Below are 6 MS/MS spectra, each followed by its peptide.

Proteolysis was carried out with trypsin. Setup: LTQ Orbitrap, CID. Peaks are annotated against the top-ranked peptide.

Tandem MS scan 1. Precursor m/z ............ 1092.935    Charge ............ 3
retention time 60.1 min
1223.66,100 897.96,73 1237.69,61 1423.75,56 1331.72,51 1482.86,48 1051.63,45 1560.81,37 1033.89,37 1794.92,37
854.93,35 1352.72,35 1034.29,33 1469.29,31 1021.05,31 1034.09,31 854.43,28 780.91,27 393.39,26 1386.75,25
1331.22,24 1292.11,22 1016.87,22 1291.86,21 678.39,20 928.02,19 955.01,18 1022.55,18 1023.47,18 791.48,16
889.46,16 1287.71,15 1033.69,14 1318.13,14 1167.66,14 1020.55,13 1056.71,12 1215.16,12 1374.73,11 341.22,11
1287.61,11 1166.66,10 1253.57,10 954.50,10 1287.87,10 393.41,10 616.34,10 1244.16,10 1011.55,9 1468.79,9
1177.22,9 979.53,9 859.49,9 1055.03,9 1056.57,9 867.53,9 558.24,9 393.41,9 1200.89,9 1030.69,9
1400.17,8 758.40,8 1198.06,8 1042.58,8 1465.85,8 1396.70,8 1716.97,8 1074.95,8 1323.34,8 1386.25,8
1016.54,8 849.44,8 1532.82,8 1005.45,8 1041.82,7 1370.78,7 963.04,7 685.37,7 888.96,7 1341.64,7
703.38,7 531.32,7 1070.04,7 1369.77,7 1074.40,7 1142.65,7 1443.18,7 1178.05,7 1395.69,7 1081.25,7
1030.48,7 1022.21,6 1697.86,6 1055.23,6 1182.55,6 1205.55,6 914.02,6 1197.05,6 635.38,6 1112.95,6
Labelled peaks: 341.22 -> b(3) | 531.32 -> y(5) | 558.24 -> internal PHHAD | 616.34 -> b(5) | 678.39 -> y(6) | 685.37 -> b(6)-H2O | 703.38 -> b(6) | 780.91 -> y(14)^2+ | 791.48 -> y(7) | 849.44 -> y(15)^2+ | 888.96 -> y(16)-H2O^2+ | 889.46 -> y(16)-NH3^2+ | 897.96 -> y(16)^2+ | 954.50 -> y(17)^2+ | 955.01 -> y(17)^2+ M+1 | 963.04 -> b(17)^2+ | 979.53 -> y(26)^3+ | 1011.55 -> b(18)-H2O^2+ | 1020.55 -> b(18)^2+ | 1022.21 -> y(27)^3+ | 1022.55 -> y(27)^3+ M+1 | 1051.63 -> y(9) | 1055.23 -> y(28)^3+ | 1166.66 -> y(10) | 1167.66 -> y(10) M+1 | 1215.16 -> y(22)-NH3^2+ | 1223.66 -> y(22)^2+ | 1237.69 -> y(11) | 1287.71 -> y(23)^2+ | 1331.22 -> y(24)^2+ | 1331.72 -> y(24)^2+ M+1 | 1352.72 -> y(12) | 1369.77 -> b(12) | 1370.78 -> b(12) M+1 | 1386.25 -> y(25)-H2O^2+ | 1386.75 -> y(25)-NH3^2+ | 1423.75 -> y(13) | 1465.85 -> b(13)-NH3 | 1468.79 -> y(26)^2+ | 1469.29 -> y(26)^2+ M+1 | 1482.86 -> b(13) | 1532.82 -> y(27)^2+ | 1560.81 -> y(14) | 1697.86 -> y(15) | 1716.97 -> b(15) | 1794.92 -> y(16)
Interpretation: IVQFQSKPNTILLPHHADADFLLFVLSGR
Est. probability: 99%

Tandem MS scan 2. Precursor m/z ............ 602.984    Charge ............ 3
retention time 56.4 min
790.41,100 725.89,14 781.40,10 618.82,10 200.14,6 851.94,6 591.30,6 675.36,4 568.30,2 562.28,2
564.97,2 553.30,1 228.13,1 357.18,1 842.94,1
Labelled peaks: 200.14 -> a(3) | 228.13 -> b(3) | 357.18 -> b(4) | 564.97 -> y(14)^3+ | 675.36 -> y(11)^2+ | 725.89 -> y(12)^2+ | 781.40 -> b(14)^2+ | 790.41 -> y(13)^2+
Interpretation: GGLETQVIDYKTQQAR
Est. probability: 90%

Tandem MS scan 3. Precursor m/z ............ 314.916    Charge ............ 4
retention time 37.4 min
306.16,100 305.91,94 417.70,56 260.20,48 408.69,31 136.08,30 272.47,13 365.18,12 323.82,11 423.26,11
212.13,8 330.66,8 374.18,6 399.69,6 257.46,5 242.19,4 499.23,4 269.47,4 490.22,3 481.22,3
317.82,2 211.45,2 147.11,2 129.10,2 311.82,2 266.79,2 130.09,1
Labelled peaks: 129.10 -> y(1)-H2O | 130.09 -> y(1)-NH3 | 136.08 -> immonium Y | 147.11 -> y(1) | 212.13 -> y(3)^2+ | 242.19 -> y(2)-H2O | 260.20 -> y(2) | 330.66 -> b(6)^2+ | 365.18 -> b(7)-H2O^2+ | 374.18 -> b(7)^2+ | 408.69 -> b(8)-H2O^2+ | 417.70 -> b(8)^2+ | 423.26 -> y(3) | 499.23 -> b(9)^2+
Interpretation: THHNAVSSYIK
Est. probability: 99%

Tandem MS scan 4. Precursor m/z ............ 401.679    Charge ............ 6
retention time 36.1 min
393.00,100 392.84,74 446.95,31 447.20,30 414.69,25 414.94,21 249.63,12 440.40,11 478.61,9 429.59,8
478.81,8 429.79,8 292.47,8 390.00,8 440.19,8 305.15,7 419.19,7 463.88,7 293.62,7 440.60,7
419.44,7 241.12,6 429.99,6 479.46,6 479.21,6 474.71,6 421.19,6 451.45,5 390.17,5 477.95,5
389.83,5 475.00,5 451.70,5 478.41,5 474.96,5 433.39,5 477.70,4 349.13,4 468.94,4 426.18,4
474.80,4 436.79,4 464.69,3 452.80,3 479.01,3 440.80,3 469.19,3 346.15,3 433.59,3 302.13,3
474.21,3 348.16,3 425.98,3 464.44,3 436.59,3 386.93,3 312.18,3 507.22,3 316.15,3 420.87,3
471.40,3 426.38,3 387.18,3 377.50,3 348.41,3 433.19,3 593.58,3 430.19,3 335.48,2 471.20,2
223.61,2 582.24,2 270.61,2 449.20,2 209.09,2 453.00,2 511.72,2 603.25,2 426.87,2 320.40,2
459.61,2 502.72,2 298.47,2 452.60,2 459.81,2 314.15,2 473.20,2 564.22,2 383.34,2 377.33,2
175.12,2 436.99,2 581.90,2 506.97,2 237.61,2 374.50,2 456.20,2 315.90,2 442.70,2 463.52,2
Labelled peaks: 175.12 -> y(1) | 209.09 -> b(2) | 237.61 -> b(4)^2+ | 241.12 -> y(3)-NH3^2+ | 249.63 -> y(3)^2+ | 293.62 -> b(5)-NH3^2+ | 298.47 -> y(6)^3+ | 302.13 -> b(5)^2+ | 305.15 -> y(4)-H2O^2+ | 312.18 -> y(2) | 314.15 -> y(4)^2+ | 346.15 -> b(3) | 426.87 -> y(9)^3+ | 447.20 -> y(6)^2+ | 456.20 -> b(4)-H2O | 474.21 -> b(4) | 502.72 -> y(7)-H2O^2+ | 511.72 -> y(7)^2+ | 564.22 -> b(9)^2+ | 593.58 -> b(14)^3+ | 603.25 -> b(5)
Interpretation: [-17.0265]-QPHQEEEHEQKEEHEWHR
Est. probability: 99%

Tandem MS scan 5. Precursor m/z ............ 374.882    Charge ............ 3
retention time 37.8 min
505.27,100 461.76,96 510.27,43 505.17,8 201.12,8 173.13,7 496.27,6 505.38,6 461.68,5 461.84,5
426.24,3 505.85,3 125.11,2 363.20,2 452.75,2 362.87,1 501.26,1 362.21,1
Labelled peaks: 173.13 -> a(2) | 201.12 -> b(2) | 362.21 -> y(6)^2+ | 426.24 -> y(7)^2+ | 452.75 -> y(8)-H2O^2+ | 461.76 -> y(8)^2+ | 496.27 -> y(9)-H2O^2+ | 505.27 -> y(9)^2+
Interpretation: LSAQYGSLRK
Est. probability: 90%

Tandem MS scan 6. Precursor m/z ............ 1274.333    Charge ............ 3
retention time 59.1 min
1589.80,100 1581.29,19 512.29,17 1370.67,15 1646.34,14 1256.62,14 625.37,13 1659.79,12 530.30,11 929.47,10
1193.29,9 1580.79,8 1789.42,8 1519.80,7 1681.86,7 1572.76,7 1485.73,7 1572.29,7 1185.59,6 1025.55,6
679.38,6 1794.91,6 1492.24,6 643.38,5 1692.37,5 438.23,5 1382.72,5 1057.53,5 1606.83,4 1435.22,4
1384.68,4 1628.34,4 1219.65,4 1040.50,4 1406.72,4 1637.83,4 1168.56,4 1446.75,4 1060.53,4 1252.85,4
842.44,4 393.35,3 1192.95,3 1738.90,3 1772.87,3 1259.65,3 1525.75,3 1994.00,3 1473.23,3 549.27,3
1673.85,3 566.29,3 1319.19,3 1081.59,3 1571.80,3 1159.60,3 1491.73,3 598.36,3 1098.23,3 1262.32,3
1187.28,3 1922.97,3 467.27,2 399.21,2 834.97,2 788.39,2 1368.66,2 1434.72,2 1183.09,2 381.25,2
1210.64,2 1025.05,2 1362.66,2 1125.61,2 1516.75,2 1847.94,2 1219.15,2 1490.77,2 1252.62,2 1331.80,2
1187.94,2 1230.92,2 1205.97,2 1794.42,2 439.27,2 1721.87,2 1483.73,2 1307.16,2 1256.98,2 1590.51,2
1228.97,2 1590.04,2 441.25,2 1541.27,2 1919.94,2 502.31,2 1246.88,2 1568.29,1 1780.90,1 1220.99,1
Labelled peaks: 381.25 -> internal AIPV | 438.23 -> y(4) | 439.27 -> internal PVNK | 441.25 -> b(4)-H2O | 502.31 -> a(5) | 512.29 -> b(5)-H2O | 530.30 -> b(5) | 549.27 -> y(5)-NH3 | 566.29 -> y(5) | 625.37 -> b(6)-H2O | 643.38 -> b(6) | 679.38 -> y(6) | 842.44 -> y(7) | 929.47 -> y(8) | 1025.05 -> b(18)^2+ | 1040.50 -> y(9)-NH3 | 1057.53 -> y(9) | 1081.59 -> b(19)^2+ | 1168.56 -> y(10)-NH3 | 1185.59 -> y(10) | 1192.95 -> y(32)^3+ | 1193.29 -> y(32)^3+ M+1 | 1210.64 -> b(22)-NH3^2+ | 1219.15 -> b(22)^2+ | 1219.65 -> b(22)^2+ M+1 | 1256.62 -> y(11) | 1370.67 -> y(24)^2+ | 1382.72 -> b(25)^2+ | 1384.68 -> y(12) | 1434.72 -> y(25)^2+ | 1435.22 -> y(25)^2+ M+1 | 1446.75 -> b(26)^2+ | 1485.73 -> y(13) | 1491.73 -> y(26)^2+ | 1492.24 -> y(26)^2+ M+1 | 1541.27 -> y(27)^2+ | 1571.80 -> b(28)^2+ | 1572.29 -> b(28)^2+ M+1 | 1572.76 -> y(14) | 1580.79 -> y(28)-H2O^2+ | 1581.29 -> y(28)-NH3^2+ | 1589.80 -> y(28)^2+ | 1628.34 -> b(29)^2+ | 1637.83 -> y(29)-NH3^2+ | 1646.34 -> y(29)^2+ | 1659.79 -> y(15) | 1681.86 -> y(30)^2+ | 1692.37 -> b(30)^2+ | 1772.87 -> y(16) | 1794.42 -> b(32)^2+ | 1794.91 -> b(32)^2+ M+1 | 1919.94 -> y(17)
Interpretation: MITLAIPVNKPGRFESFFLSSTQAQQSYLQGFSK
Est. probability: 99%